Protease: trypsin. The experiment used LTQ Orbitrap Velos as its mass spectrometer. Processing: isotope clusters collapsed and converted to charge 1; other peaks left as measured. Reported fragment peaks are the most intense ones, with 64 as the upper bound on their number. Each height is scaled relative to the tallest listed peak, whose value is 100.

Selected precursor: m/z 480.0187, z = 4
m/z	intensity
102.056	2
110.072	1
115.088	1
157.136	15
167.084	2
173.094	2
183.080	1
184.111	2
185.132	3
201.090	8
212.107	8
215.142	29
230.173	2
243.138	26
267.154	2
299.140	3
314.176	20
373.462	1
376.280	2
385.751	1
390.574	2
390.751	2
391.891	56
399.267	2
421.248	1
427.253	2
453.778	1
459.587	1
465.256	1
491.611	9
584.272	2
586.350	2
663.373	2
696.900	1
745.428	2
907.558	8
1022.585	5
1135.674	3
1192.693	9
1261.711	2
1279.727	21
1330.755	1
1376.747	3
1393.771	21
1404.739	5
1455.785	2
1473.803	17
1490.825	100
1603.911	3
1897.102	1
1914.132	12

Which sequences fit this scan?
LEAIPNSGLDHTHRK(tmt)
ID confidence: 99%
Next best: nothing close

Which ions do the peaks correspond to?
imm(E) 102.056 | imm(H) 110.072 | internal-AI-CO 157.136 | internal-EA-CO 173.094 | internal-EA-H2O 183.080 | internal-PN-CO 184.111 | internal-AI 185.132 | internal-EA 201.090 | internal-PN 212.107 | a2 215.142 | whole tag 230.173 | b2 243.138 | internal-PNS 299.140 | b3 314.176 | y1 376.280 | y4++ 385.751 | y5 907.558 | y6 1022.585 | y7 1135.674 | y8 1192.693 | y9-H2O 1261.711 | y9 1279.727 | y10-NH3 1376.747 | y10 1393.771 | y11-NH3 1473.803 | y11 1490.825 | y12 1603.911

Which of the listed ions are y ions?
y1, y4, y5, y6, y7, y8, y9, y10, y11 and y12.

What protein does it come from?
Choline transporter-like protein 1 (Slc44a1, Q6X893), residues 75 to 89.

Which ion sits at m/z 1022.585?
The ion y6 gives the peak at m/z 1022.585; it corresponds to the last 6 residues (DHTHRK), charge 1+.

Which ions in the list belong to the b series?
b2 and b3.